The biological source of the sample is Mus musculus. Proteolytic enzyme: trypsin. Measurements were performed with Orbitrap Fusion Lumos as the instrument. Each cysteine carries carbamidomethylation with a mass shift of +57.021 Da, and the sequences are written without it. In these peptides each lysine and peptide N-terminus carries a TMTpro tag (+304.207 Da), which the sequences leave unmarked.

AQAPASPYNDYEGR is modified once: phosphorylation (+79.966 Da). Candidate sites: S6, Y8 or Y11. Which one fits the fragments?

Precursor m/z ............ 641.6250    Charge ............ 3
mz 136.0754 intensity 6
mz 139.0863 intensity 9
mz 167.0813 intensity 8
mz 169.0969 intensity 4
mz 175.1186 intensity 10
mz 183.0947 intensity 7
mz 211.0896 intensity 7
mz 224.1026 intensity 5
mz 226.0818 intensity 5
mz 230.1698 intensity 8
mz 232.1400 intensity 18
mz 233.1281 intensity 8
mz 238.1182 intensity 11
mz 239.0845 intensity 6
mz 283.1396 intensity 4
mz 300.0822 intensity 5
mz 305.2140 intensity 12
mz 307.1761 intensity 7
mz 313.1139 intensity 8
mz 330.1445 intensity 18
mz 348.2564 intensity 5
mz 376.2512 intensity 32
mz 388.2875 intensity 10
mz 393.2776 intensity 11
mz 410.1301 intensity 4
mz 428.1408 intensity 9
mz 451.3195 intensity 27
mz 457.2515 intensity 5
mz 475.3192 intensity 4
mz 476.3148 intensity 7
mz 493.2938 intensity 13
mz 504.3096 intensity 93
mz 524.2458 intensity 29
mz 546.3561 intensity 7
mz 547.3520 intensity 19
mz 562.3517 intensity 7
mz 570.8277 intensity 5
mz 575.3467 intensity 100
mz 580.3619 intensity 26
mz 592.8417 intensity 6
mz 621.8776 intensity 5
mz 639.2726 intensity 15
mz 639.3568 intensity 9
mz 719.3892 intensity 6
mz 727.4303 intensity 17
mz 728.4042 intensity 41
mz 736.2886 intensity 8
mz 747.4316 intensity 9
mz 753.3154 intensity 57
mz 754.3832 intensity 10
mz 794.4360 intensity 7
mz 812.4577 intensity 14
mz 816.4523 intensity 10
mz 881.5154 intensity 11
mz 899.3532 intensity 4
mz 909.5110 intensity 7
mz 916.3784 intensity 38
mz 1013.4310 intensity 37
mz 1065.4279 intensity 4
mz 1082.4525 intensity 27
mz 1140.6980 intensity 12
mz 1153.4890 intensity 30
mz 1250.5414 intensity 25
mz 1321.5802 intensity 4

Answer: S6 (AQAPAS[Phospho]PYNDYEGR). S6 accounts for y_7+ at 916.3784 and y_8+ at 1013.4310, which Y8 cannot do. Supporting ion data: y_6+ at 753.3154, y_7+ at 916.3784 and y_8+ at 1013.4310. Fit: S6, not Y11.

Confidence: almost certain, 99%
Annotated peaks:
575.3467 b_3+
504.3096 b_2+
753.3154 y_6+
916.3784 y_7+
1013.4310 y_8+
376.2512 b_1+
1153.4890 y_10-H3PO4+
524.2458 y_4+
1082.4525 y_9-H3PO4+
1250.5414 y_11-H3PO4+
547.3520 a_3+
232.1400 y_2+
639.2726 y_5+
812.4577 b_6-H3PO4+
305.2140 whole tag
175.1186 y_1+
736.2886 y_6-NH3+
476.3148 a_2+
909.5110 b_7-H3PO4+
136.0754 Imm-Y
348.2564 a_1+
899.3532 y_7-NH3+
1321.5802 y_12-H3PO4+
169.0969 AP internal